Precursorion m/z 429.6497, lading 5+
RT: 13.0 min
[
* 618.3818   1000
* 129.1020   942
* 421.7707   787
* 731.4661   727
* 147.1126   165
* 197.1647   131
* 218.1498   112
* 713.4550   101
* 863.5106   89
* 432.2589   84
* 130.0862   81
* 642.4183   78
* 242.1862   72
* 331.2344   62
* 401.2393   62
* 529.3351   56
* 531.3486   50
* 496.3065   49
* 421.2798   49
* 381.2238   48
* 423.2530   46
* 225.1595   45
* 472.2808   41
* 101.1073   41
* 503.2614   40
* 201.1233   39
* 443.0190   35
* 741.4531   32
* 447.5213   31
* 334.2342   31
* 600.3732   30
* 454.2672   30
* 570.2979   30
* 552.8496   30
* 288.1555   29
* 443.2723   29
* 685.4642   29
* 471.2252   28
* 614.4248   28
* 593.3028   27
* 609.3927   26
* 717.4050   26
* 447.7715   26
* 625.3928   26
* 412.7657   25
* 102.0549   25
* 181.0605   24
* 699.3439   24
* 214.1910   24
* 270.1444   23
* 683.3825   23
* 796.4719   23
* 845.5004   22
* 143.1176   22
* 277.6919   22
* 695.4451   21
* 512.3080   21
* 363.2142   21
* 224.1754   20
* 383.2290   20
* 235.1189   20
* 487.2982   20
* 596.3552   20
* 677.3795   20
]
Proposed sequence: EDIERGQVIIKPGTVKPHK
Assignment confidence: very likely
Monoisotopic mass: 2143.2113 Da | Matched intensity: 29% | Bonds covered: 7 of 18 | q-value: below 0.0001 | Protein match: Elongation factor Tu (tuf, B2UQY9) | Residues: 285-303 | Taxon: Akkermansia muciniphila | Order taken from the database: E1-I3, E4-V8, P12-K16, P17-H18
Peak annotations:
147.11 y1
381.22 y3
863.51 y8
432.26 y8²⁺
496.31 y9²⁺
552.85 y10²⁺
609.39 y11²⁺
596.36 y16³⁺
129.10 y1-H2O
130.09 y1-NH3
363.21 y3-H2O
845.50 y8-H2O
423.25 y8-H2O²⁺
487.30 y9-H2O²⁺
102.05 a1
101.11 imm K
Probable co-eluting peptide: KISSILAK, 2+, precursor 430.28. Ions: y2 218.15, b2 242.19, y3 331.23, b5 529.34, y5 531.35, y6 618.38, b6 642.42, b7 713.46, y7 731.47

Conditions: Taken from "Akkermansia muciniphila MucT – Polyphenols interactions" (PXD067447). The analysed material came from Akkermansia muciniphila ATCC BAA-835. Experimental condition: strain: MucT (ATCC BAA-835); material: cells; medium: basal medium; treatment: vehicle control; time: 21 h. The enzyme used for digestion was trypsin. Instrument: Orbitrap Exploris 480, HCD.